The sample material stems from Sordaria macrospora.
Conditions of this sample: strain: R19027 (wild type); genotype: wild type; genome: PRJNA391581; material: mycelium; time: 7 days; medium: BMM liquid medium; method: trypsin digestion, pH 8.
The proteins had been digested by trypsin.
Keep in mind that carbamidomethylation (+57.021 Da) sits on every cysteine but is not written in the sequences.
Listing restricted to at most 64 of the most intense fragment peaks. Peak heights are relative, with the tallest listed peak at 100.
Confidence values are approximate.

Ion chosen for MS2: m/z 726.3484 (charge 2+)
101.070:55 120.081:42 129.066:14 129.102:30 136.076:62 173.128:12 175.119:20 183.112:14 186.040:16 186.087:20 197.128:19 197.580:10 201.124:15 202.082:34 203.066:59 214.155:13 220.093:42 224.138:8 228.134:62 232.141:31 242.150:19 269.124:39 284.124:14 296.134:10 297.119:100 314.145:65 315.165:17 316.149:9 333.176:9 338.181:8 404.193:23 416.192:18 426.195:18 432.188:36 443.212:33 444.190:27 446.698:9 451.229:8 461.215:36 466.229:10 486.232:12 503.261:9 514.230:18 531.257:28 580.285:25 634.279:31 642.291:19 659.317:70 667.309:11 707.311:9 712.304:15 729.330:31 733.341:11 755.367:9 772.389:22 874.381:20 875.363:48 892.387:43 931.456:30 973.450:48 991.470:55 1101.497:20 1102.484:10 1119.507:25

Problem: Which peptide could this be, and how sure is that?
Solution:
1. QGQFPGNYVQLNS - high, 99%

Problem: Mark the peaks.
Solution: 297.119 is b3-NH3; 659.317 is int. PGNYVQ; 314.145 is b3; 228.134 is int. VQ; 136.076 is imm(Y); 203.066 is y2-NH3; 101.070 is a1; 991.470 is b9; 973.450 is b9-H2O; 875.363 is b8-NH3; 892.387 is b8; 120.081 is imm(F); 220.093 is y2; 269.124 is int. PGN; 432.188 is int. PGNY; 461.215 is b4; 202.082 is y2-H2O; 729.330 is b7; 531.257 is int. PGNYV; 444.190 is b4-NH3; 186.087 is b2; 874.381 is b8-H2O; 242.150 is int. QL; 416.192 is int. FPGN; 315.165 is y3-H2O; 712.304 is b7-NH3; 214.155 is int. QL-CO; 1102.484 is b10-NH3; 296.134 is b3-H2O; 333.176 is y3; 316.149 is y3-NH3

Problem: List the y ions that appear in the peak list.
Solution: y2 and y3.

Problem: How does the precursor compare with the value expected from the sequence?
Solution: From the calculated m/z, 726.3493, an error of -1.3 ppm follows.

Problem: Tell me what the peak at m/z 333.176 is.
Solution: Identity of m/z 333.176: y3 - the last 3 residues (LNS), charge 1+.